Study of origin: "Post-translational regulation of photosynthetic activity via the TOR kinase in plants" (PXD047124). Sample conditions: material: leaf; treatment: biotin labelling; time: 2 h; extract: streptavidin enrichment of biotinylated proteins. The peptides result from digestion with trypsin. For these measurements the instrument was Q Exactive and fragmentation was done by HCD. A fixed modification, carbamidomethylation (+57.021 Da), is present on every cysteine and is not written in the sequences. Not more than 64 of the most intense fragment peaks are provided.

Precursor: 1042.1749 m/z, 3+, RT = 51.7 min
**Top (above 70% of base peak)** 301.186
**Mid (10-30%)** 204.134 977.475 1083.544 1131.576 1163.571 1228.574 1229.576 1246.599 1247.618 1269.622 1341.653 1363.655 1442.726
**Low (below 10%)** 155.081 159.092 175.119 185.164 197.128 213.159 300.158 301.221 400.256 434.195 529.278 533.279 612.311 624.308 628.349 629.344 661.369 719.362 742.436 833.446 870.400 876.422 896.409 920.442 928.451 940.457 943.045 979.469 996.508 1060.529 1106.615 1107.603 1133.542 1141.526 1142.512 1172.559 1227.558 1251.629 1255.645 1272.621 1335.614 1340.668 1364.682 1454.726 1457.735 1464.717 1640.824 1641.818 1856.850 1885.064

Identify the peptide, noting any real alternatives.
* GPLENLADHLADPVNNNAWSYATNFVPGK	high

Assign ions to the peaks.
y3 at 301.186, b12 at 1246.599, y10 at 1083.544, y11 at 1269.622, b12-NH3 at 1229.576, b12-H2O at 1228.574, b14 at 1442.726, y2 at 204.134, b11 at 1131.576, y13 at 1454.726, b18++ at 928.451, y9 at 996.508, y12 at 1340.668, y8 at 833.446, y4 at 400.256, W immonium at 159.092, y9-NH3 at 979.469, y25++ at 1364.682, b10 at 1060.529, y6 at 661.369, b2 at 155.081, y11-H2O at 1251.629, y10-H2O++ at 533.279, int. PV at 197.128

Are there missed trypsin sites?
No missed sites.

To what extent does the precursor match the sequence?
Calc. m/z 1042.1756, error -0.7 ppm.

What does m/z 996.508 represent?
m/z 996.508: y9, the last 9 residues (YATNFVPGK), charge 1+.